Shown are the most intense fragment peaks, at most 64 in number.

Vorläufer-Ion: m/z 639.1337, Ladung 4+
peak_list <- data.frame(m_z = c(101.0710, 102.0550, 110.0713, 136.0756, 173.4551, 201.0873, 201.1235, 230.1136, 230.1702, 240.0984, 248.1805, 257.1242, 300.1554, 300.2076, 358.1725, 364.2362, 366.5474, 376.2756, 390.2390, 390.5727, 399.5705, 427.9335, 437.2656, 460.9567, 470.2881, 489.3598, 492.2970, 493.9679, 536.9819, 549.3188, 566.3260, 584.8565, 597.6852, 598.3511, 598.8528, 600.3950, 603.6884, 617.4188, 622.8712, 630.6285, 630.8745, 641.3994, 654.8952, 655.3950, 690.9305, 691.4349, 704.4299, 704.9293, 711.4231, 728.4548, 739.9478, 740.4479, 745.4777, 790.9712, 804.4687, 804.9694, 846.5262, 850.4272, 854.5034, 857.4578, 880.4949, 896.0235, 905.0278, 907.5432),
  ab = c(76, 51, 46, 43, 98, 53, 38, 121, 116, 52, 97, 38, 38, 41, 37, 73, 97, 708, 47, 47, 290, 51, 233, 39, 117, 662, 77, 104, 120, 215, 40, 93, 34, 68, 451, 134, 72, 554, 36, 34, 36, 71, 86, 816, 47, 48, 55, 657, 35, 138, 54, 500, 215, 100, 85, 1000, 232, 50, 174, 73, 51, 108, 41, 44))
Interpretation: (tmt)-K(tmt)MQHNVLVAEVTQQLK(tmt)
Confidence in the match: firm, 99%
Formula: C105[13C]12H200N27[15N]3O30S
Precursor mass error: -0.9 ppm
Peak annotations:
Imm-Q: 101.0710
Imm-E: 102.0550
Imm-H: 110.0713
int(AE): 201.0873
int(VT): 201.1235
int(TQ): 230.1136
tag ion: 230.1702
int(QQ): 257.1242
int(VAE): 300.1554
int(TQQ): 358.1725
b5+++: 366.5474
y1: 376.2756
b6+++: 399.5705
b7+++: 437.2656
b8+++: 470.2881
y2: 489.3598
b4++: 492.2970
b9+++: 493.9679
b10+++: 536.9819
b5++: 549.3188
b6++: 598.8528
y3-NH3: 600.3950
b12+++: 603.6884
y3: 617.4188
y9++: 622.8712
b7++: 655.3950
b8++: 704.9293
y4-NH3: 728.4548
b9++: 740.4479
y4: 745.4777
b10++: 804.9694
b3: 846.5262
b11++: 854.5034
b12-H2O++: 896.0235
b12++: 905.0278

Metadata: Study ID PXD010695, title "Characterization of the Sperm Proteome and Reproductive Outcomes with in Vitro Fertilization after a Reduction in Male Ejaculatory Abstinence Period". Sample source (organism): Homo sapiens. The sample: material: sperm from semen; clinical group: normal. The protein sample was treated with trypsin for digestion. The fragmentation method was HCD, and the measurements were made on Orbitrap Fusion.